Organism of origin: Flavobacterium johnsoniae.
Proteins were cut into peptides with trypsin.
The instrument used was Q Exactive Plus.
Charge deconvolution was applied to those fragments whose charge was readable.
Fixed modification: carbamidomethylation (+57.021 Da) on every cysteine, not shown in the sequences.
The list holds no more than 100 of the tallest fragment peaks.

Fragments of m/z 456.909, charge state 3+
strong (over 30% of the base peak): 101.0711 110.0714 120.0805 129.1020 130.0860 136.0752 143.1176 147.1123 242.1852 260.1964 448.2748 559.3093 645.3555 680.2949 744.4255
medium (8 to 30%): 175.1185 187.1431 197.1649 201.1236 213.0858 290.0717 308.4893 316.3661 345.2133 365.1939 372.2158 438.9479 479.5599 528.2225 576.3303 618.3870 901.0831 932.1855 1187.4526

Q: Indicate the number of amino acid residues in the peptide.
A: 12 amino acid residues.

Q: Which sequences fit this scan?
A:
1) NLHGEELQSTLK - 99%

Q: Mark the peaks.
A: 147.1123 -> y1; 260.1964 -> y2; 448.2748 -> y4; 576.3303 -> y5; 345.2133 -> y6++; 365.1939 -> b3; 680.2949 -> b6; 129.1020 -> y1-H2O; 130.0860 -> y1-NH3; 242.1852 -> y2-H2O; 559.3093 -> y5-NH3; 101.0711 -> imm(Q); 110.0714 -> imm(H)

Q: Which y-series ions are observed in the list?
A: y1, y2, y4, y5 and y6.

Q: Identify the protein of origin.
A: Peroxiredoxin (SAMN05444388_11841, A0A1M5VL97), residues 311 to 322.

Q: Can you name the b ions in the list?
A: b3 and b6.

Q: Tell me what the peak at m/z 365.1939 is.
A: The m/z 365.1939 peak is b3, meaning the first 3 residues (NLH), charge 1+.